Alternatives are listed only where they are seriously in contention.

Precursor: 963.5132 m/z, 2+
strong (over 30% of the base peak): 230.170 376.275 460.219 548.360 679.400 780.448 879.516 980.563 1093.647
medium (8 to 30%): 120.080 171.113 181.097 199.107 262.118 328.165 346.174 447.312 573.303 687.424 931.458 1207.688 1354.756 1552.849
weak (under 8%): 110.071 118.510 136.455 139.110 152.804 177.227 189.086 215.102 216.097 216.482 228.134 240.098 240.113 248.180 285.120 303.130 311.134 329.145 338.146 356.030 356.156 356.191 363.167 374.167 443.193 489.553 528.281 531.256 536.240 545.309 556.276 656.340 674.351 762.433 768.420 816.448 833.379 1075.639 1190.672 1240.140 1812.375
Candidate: STGGAPTFNITVTMTAK(+229.16)
Posterior probability: 0.99
Other contenders: nothing close
Precursor mass error: -0.7 ppm; Bonds covered: 13 of 16; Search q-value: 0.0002; From protein: Profilin (PFN1, A0ABI7ZTY4); Protein's organism: Felis catus; Measured neutral mass: 1925.012 Da; Residues the ladder does not order: S1-T2, P6-T7
Fragment matches: 120.080 F immonium, 171.113 int PT-CO, 181.097 int PT-H2O, 189.086 b2+, 199.107 int PT, 216.097 int TGG, 228.134 int NI, 230.170 intact tag, 262.118 int FN, 285.120 b4-H2O+, 303.130 b4+, 346.174 a5+, 356.156 b5-H2O+, 363.167 int TFN, 374.167 b5+, 376.275 y1+, 447.312 y2+, 460.219 int PTFN, 548.360 y3+, 573.303 int PTFNI, 674.351 int PTFNIT, 679.400 y4+, 762.433 y5-H2O+, 768.420 y12-NH3++, 780.448 y5+, 833.379 b9+, 879.516 y6+, 980.563 y7+, 1075.639 y8-H2O+, 1093.647 y8+, 1190.672 y9-NH3+, 1207.688 y9+, 1354.756 y10+, 1552.849 y12+

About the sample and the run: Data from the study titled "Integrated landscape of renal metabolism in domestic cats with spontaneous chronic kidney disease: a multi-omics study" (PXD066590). Species of origin: Felis catus. Recorded for this sample: material: kidney cortex. The digestion used trypsin. For these measurements the instrument was Orbitrap Fusion Lumos.